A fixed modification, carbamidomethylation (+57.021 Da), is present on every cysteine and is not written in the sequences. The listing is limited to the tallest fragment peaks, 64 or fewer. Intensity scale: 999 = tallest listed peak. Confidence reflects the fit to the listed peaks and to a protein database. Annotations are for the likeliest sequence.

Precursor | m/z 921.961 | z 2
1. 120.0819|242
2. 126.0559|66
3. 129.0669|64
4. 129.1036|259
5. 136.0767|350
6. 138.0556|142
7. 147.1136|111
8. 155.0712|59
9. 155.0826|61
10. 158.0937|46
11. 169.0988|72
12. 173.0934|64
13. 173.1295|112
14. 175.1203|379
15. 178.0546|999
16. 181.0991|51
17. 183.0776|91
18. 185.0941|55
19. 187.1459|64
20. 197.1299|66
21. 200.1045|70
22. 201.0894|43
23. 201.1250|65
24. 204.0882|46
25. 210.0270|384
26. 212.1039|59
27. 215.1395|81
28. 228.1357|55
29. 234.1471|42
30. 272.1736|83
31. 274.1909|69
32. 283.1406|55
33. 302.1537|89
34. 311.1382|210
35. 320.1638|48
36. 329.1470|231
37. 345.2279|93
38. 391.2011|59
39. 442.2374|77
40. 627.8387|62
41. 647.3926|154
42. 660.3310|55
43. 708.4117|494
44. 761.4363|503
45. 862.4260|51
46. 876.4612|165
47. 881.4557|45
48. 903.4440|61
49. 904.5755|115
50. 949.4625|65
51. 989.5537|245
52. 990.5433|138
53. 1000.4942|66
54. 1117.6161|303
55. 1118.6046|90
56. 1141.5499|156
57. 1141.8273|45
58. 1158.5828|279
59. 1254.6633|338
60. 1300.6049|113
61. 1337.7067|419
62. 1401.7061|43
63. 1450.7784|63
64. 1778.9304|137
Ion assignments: [(175.12, "y1+ +R"), (274.19, "y2+ +V"), (647.39, "y5+ +PYI"), (761.44, "y6+ +N"), (876.46, "y7+ +D"), (989.55, "y8+ +L"), (1117.62, "y9+ +Q"), (1254.66, "y10+ +H"), (627.84, "y10++"), (1401.71, "y11+ +M(ox)"), (201.09, "b2+ +EA"), (329.15, "b3+ +Q"), (442.24, "b4+ +I"), (158.09, "y1-NH3+"), (1337.71, "y11-CH4SO+"), (183.08, "b2-H2O+"), (311.14, "b3-H2O+"), (949.46, "b8-H2O+"), (173.09, "a2+"), (136.08, "Y immonium")]
Proposed peptides:
#1 EAQIM(ox)HQLDNPYIVR - 99%
PTMs: oxidation on M5
Organism: Homo sapiens
Measured neutral mass: 1841.907 Da
Stretches of unproven order: E1-A2, P11-I13

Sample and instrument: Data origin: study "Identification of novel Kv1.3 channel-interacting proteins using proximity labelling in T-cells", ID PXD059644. The sample was prepared from Homo sapiens. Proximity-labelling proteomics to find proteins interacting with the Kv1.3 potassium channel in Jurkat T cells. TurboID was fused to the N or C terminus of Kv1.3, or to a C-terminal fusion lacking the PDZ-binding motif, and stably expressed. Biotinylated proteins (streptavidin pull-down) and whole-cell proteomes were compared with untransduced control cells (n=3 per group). Sample conditions: strain: Jurkat clone E6-1; material: cells; medium: RPMI-1640 with 10% FBS. enzyme=trypsin. The measurements were made on Q Exactive. Charge deconvolution was applied to those fragments whose charge was readable.